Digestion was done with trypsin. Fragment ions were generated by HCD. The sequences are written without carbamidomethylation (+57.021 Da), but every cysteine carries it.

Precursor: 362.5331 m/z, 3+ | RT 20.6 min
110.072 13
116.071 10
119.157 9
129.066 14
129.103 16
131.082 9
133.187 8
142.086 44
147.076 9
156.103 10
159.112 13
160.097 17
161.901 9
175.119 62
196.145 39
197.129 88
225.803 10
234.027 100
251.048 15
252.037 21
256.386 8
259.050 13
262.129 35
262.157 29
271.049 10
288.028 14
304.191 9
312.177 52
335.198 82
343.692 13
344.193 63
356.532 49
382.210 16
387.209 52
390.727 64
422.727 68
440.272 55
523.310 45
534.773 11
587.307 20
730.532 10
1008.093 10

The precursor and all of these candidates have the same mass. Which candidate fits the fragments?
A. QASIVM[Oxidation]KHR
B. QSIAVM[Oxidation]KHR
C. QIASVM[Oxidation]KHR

The answer is C.

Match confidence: 99%
Fragment ions: 110.072 is immonium H; 175.119 is y1; 312.177 is y2; 343.692 is y5^2; 356.532 is precursor-H2O^3; 382.210 is b4-H2O; 387.209 is y6^2; 390.727 is y7-CH4SO^2; 422.727 is y7^2; 440.272 is y3; 523.310 is y4-CH4SO; 587.307 is y4